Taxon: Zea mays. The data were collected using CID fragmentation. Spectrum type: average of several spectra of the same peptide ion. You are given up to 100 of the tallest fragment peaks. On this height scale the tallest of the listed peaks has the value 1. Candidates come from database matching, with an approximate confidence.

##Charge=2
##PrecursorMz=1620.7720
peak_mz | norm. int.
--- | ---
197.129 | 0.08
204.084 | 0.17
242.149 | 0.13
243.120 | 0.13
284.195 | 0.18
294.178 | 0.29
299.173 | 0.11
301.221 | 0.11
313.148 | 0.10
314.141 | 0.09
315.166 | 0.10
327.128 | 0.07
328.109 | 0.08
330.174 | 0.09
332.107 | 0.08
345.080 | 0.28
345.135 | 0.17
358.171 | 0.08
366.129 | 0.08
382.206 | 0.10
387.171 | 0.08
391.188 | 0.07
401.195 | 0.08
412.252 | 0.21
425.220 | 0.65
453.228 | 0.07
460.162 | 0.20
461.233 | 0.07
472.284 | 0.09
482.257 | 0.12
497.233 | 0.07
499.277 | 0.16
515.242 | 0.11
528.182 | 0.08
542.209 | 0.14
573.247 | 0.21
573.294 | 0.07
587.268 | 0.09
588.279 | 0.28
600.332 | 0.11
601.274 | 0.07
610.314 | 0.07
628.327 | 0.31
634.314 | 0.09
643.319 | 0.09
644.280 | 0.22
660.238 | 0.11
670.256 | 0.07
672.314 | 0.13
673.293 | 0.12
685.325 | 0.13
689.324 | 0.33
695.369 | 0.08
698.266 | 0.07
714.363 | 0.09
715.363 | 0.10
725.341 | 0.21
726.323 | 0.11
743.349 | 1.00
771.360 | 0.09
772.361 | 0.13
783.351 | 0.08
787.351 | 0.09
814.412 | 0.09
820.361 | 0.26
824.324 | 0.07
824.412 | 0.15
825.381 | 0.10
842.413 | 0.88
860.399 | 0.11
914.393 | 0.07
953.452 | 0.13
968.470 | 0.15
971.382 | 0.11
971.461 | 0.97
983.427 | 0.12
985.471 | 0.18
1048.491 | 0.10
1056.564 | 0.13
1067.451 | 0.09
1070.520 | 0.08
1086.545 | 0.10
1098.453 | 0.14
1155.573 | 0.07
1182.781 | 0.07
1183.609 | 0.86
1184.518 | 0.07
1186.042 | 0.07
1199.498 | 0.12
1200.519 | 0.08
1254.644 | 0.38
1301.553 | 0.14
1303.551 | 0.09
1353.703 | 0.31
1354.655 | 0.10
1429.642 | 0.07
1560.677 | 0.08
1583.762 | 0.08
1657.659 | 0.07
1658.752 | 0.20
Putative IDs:
1. VALQSEDVELVAVN[Deamidated]DPFITTDYMTYMFK (very strong)
Elemental formula: C147H222N30O48S2; Monoisotopic mass: 3239.5294 Da; Intensity explained: 60%; Backbone bonds with an ion: 20 of 27
Peak identities: {"294.178": "y2 +FK", "425.220": "y3 +M", "588.279": "y4 +Y", "689.324": "y5 +T", "820.361": "y6 +M", "983.427": "y7 +Y", "1098.453": "y8 +D", "1199.498": "y9 +T", "1560.677": "y12 +FIT", "284.195": "b3 +VAL", "412.252": "b4 +Q", "499.277": "b5 +S", "628.327": "b6 +E", "743.349": "b7 +D", "842.413": "b8 +V", "971.461": "b9 +E", "1183.609": "b11 +LV", "1254.644": "b12 +A", "1353.703": "b13 +V", "1583.762": "b15 +N[Deamidated]D", "482.257": "b5-NH3", "610.314": "b6-H2O", "725.341": "b7-H2O", "726.323": "b7-NH3", "824.412": "b8-H2O", "825.381": "b8-NH3", "953.452": "b9-H2O", "600.332": "a6", "715.363": "a7", "814.412": "a8", "242.149": "LQ internal", "327.128": "QSE-H2O internal", "328.109": "N[Deamidated]DP internal", "332.107": "SED internal", "345.135": "QSE internal", "460.162": "QSED internal", "1200.519": "y9 M+1"}